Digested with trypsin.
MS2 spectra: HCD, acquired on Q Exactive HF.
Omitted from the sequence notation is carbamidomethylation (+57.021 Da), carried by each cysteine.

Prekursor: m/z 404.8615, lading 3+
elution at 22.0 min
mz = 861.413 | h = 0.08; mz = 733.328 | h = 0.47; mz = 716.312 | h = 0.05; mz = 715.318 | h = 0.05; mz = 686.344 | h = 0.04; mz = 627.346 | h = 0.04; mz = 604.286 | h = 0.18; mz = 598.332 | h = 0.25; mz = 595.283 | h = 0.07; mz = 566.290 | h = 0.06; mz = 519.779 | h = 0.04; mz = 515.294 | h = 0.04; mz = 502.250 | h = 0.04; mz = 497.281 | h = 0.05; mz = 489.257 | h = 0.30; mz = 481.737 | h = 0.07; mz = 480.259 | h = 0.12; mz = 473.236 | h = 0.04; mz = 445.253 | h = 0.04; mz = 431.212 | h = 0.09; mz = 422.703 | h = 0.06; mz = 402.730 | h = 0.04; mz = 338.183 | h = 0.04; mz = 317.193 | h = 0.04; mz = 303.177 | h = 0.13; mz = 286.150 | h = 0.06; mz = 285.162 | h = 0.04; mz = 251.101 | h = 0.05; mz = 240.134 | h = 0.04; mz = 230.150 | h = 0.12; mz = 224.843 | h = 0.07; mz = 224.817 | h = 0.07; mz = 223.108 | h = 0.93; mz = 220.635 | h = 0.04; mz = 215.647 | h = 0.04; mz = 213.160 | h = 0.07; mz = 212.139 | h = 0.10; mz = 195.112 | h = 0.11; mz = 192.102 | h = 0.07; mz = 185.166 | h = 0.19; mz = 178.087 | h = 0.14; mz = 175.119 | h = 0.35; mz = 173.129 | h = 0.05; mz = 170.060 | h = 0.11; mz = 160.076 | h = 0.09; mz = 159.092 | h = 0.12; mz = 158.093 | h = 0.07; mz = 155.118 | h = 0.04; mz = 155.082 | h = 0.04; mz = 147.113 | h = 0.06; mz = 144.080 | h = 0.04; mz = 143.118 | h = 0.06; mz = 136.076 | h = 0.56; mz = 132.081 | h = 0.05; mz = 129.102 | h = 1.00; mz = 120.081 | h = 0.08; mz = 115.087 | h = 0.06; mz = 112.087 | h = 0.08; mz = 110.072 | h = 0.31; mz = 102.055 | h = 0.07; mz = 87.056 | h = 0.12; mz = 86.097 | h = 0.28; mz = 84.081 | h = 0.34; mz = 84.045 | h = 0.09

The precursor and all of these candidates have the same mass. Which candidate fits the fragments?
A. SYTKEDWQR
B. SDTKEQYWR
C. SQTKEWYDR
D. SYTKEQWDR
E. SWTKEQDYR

Candidate A. b and y ion matches: 9 for A, 1 for B, 1 for C, 7 for D and 2 for E.

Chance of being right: 0.99
Assigned peaks: 223.108 a2, 136.076 imm Y, 733.328 y5, 175.119 y1, 84.081 imm K-NH3, 489.257 y3, 604.286 y4, 303.177 y2, 230.150 int TK, 159.092 imm W, 212.139 int TK-H2O, 431.212 y6^2, 84.045 imm E-H2O, 112.087 imm R-NH3, 861.413 y6, 102.055 imm E, 158.093 y1-NH3, 481.737 y7^2, 286.150 y2-NH3, 422.703 y6-NH3^2, 251.101 b2, 716.312 y5-NH3, 715.318 y5-H2O